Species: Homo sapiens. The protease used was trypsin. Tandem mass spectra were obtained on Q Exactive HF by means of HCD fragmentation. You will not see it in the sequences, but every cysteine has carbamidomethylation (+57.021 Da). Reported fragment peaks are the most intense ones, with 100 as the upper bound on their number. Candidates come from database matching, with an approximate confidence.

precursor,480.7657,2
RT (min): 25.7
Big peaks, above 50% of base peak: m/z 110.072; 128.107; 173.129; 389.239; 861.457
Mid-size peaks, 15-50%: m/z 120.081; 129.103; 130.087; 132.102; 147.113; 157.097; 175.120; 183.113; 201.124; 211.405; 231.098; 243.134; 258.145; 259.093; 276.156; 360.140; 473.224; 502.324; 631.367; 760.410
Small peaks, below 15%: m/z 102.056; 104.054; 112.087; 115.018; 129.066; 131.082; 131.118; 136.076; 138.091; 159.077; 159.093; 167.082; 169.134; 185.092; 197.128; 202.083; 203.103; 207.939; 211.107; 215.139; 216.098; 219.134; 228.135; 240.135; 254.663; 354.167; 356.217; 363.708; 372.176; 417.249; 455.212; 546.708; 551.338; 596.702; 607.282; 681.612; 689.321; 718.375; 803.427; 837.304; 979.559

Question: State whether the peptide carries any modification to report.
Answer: No, none to report.

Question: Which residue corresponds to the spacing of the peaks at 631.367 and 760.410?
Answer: The spacing comes out at 129.043. That corresponds to glutamate (E), residue mass 129.043.

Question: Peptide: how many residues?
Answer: The peptide is 8 residues long.

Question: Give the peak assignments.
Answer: 147.113 is y1 +K, 276.156 is y2 +E, 389.239 is y3 +L, 502.324 is y4 +I, 631.367 is y5 +E, 760.410 is y6 +E, 861.457 is y7 +T, 201.124 is b2 +VT, 129.103 is y1-H2O, 130.087 is y1-NH3, 258.145 is y2-H2O, 183.113 is b2-H2O, 173.129 is a2, 354.167 is int(EEI-H2O), 356.217 is int(EIL), 360.140 is int(TEE), 372.176 is int(EEI), 473.224 is int(TEEI), 102.056 is immonium E

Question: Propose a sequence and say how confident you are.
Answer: VTEEILEK (prob. 0.99)

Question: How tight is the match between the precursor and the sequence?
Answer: Theory gives m/z 480.7660; the error is then -0.7 ppm.

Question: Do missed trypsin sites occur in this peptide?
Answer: None present.

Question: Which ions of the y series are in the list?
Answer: y1, y2, y3, y4, y5, y6 and y7.